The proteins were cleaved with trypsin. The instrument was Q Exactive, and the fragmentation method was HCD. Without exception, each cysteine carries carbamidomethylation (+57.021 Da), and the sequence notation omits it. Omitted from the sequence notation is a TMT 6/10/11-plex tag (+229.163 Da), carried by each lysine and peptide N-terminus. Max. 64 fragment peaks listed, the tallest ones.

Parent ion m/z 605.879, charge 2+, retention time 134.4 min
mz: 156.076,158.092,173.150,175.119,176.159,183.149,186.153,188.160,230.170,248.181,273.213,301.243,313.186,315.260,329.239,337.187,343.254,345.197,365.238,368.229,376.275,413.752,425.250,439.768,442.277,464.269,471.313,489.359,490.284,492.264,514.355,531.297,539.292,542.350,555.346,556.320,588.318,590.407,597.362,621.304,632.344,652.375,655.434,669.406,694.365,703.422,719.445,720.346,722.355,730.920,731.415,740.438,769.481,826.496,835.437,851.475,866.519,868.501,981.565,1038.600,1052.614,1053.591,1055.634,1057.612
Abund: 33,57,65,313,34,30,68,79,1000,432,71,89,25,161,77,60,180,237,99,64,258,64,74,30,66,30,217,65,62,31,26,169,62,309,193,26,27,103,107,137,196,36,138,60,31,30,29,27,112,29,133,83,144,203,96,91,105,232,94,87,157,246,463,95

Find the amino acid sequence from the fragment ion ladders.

Precursor record: m/z 605.879 | charge 2+ | neutral mass 1209.743 Da.

y series, C-terminal end first, starting from the mass of water plus a proton (19.018):
y1 175.119: +156.101 = R
y(n) 442.277: +267.158 = a gap of unknown composition
y(n) 556.320: +114.043 = N
y(n) 669.406: +113.086 = L/I
y(n) 740.438: +71.032 = A
y(n) 868.501: +128.063 = Q
From the last y ion to the whole peptide (MH+): 342.25 = L/I with the terminal +229.16

Here is the b series, read from the N-terminus and starting from a proton (1.007):
b1 343.254: +342.247 = L/I with the terminal +229.16
b2 471.313: +128.059 = Q
b3 542.350: +71.037 = A
b4 655.434: +113.084 = L/I
b5 769.481: +114.047 = N
b6 826.496: +57.015 = G
The whole peptide (MH+ - H2O) lies 366.24 above the last b ion, matching a gap of unknown composition

Joining the ladders at b 826.496 and y 175.119: 210.14 = possibly L/I + P (order not shown)

Together the steps give LQALNG{210.14}R, with each open stretch written as its mass. L is written for L/I.

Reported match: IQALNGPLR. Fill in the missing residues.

- PL: calculated 210.137, observed 210.14
Whole peptide: calculated 1209.740 Da, measured 1209.743.

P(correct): 99%
Identified fragments: 230.170 = whole tag | 175.119 = y1 | 542.350 = b3 | 868.501 = y8 | 471.313 = b2 | 826.496 = b6 | 343.254 = b1 | 315.260 = a1 | 769.481 = b5 | 655.434 = b4 | 597.362 = prec-NH3²⁺ | 851.475 = y8-NH3 | 740.438 = y7 | 425.250 = y4-NH3 | 442.277 = y4 | 368.229 = y3-NH3 | 539.292 = y5-NH3 | 669.406 = y6 | 158.092 = y1-NH3 | 652.375 = y6-NH3 | 556.320 = y5 | 514.355 = a3 | 313.186 = internal QAL